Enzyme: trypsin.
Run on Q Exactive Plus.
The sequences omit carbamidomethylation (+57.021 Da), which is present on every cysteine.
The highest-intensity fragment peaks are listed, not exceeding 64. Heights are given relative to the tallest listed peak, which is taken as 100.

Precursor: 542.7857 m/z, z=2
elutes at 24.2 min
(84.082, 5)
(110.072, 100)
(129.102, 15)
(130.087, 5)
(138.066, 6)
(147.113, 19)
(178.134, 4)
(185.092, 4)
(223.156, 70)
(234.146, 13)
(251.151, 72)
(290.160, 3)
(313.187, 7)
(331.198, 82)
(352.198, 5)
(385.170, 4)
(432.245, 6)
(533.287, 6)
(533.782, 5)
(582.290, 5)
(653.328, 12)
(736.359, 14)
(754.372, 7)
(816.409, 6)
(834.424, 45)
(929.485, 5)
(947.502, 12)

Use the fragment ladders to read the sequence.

With a charge of 2+, the precursor at m/z 542.7857 amounts to 1083.557 Da as a neutral molecule.

The y series goes from the C-terminus, and its starting value is water plus a proton (19.018):
y1 147.113: +128.095 = K
y2 234.146: +87.033 = S
y3 331.198: +97.052 = P
y4 432.245: +101.047 = T
y 834.424: +402.179 = an unresolved gap
y 947.502: +113.078 = L/I
Whole peptide (MH+) minus the last y ion: 137.06 = H

Here is the b series, read from the N-terminus and starting from a proton (1.007):
b2 251.151: +250.144 = a gap that fits H + L/I (order open)
b3 352.198: +101.047 = T
b5 582.290: +230.092 = a gap that fits E + T, or M + V (order open)
b6 653.328: +71.038 = A
b7 754.372: +101.044 = T
The whole peptide (MH+ - H2O) lies 312.18 above the last b ion, matching an unresolved gap

Sequence with mass gaps: HLT[gap 230.092]ATPSK. Leu and Ile weigh the same, so both are written L.

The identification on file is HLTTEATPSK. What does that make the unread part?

TE accounts for the 230.092 gap (calc. 230.090).
Whole peptide: calculated 1083.556 Da, measured 1083.557.

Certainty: high
Peak labels:
84.08,Imm-K-NH3
110.07,Imm-H
129.10,y1-H2O
130.09,y1-NH3
147.11,y1
185.09,internal PS
223.16,a2
234.15,y2
251.15,b2
313.19,y3-H2O
331.20,y3
352.20,b3
432.25,y4
533.78,p-H2O²⁺
582.29,b5
653.33,b6
736.36,b7-H2O
754.37,b7
816.41,y8-H2O
834.42,y8
947.50,y9